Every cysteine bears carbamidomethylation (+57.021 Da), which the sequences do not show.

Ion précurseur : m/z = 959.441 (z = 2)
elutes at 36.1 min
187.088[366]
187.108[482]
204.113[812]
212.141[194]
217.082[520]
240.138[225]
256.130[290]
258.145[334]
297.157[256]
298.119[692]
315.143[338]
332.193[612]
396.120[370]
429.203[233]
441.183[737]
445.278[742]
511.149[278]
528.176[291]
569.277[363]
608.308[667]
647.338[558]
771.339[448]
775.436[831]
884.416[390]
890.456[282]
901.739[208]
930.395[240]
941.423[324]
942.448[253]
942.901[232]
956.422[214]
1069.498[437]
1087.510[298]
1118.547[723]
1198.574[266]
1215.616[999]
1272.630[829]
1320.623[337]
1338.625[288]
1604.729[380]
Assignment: WQDDTGPPMDKSDLGQK [99%]
Mods: none | Calculated monoisotopic mass: 1916.8574 Da | Share of listed intensity explained: 58% | Backbone bonds with an ion: 9 of 16 | Protein match: Inactive rhomboid protein 2 (RHBDF2, Q6PJF5) | Protein positions: 526-542 | Protein's organism: Homo sapiens | Measured neutral mass: 1916.867 Da
Annotated peaks: 332.193 y3, 445.278 y4, 647.338 y6, 775.436 y7, 890.456 y8, 1118.547 y10, 1215.616 y11, 608.308 y11^2+, 1272.630 y12, 315.143 b2, 258.145 y2-NH3, 1198.574 y11-NH3, 298.119 b2-NH3, 528.176 b4-NH3, 217.082 int DT, 256.130 int TGP, 441.183 int PPMD, 569.277 int PPMDK

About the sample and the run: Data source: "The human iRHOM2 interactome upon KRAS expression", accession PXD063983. Organism: Homo sapiens. Conditions of this sample: material: cells (anti-HA immunoprecipitate); genotype: HA-iRhom2 wild type; treatment: GFP control; medium: DMEM high glucose with 10% FBS; extract: anti-HA pull-down, on-bead tryptic digest. The digestion used trypsin. Note that the data were acquired on Q Exactive with HCD fragmentation.